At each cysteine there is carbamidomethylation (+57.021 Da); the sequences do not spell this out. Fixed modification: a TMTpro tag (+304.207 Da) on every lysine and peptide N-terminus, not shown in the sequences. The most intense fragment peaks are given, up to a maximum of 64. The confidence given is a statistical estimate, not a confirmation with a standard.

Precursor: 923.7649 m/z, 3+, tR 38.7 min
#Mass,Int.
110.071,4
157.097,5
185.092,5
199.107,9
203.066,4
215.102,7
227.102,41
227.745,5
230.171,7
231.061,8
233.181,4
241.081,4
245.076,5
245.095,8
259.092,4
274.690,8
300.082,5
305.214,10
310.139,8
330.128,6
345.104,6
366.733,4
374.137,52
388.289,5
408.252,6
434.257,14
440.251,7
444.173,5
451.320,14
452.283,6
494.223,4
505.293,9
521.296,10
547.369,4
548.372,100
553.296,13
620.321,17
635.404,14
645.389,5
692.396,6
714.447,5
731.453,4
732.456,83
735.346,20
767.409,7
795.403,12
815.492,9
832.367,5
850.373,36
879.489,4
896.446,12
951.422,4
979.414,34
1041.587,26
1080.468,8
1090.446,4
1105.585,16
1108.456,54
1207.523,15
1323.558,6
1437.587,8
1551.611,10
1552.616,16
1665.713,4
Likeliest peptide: EADDDEEVDDNIPEM(ox)PSPK
Confidence: near certain, 99%
Chemical formula: C103[13C]14H183N23[15N]4O47S
Precursor error: -3.7 ppm
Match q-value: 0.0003
Protein's organism: Homo sapiens
Observed mass: 2768.273 Da
Order not fixed by the main ion series: P13-E14
Assigned peaks:
- 157.10: int PS-CO
- 185.09: int PS
- 199.11: int PE-CO
- 203.07: int DD-CO
- 215.10: int VD
- 227.10: int PE
- 231.06: int DD
- 241.08: int EE-H2O
- 245.08: int DE
- 245.10: int M(ox)P
- 259.09: int EE
- 274.69: y2²⁺
- 305.21: intact tag
- 330.13: int VDD
- 345.10: int DDN
- 366.73: y4²⁺
- 374.14: int PEM(ox)
- 408.25: y5-CH4SO²⁺
- 434.26: b1
- 440.25: y5²⁺
- 444.17: int VDDN
- 451.32: y1
- 505.29: b2
- 521.30: y7-CH4SO²⁺
- 548.37: y2
- 553.30: y7²⁺
- 620.32: b3
- 635.40: y3
- 714.45: y4-H2O
- 732.46: y4
- 735.35: b4
- 815.49: y5-CH4SO
- 832.37: b5-H2O
- 850.37: b5
- 879.49: y5
- 951.42: a6
- 979.41: b6
- 1041.59: y7-CH4SO
- 1080.47: a7
- 1090.45: b7-H2O
- 1105.59: y7
- 1108.46: b7
- 1207.52: b8
- 1437.59: b10
- 1551.61: b11
- 1552.62: b11 13C

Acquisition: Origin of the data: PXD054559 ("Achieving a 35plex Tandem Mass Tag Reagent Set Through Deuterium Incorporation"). Species sampled: Homo sapiens. The sample: material: cells. The protein sample was treated with trypsin for digestion. Fragmentation: HCD.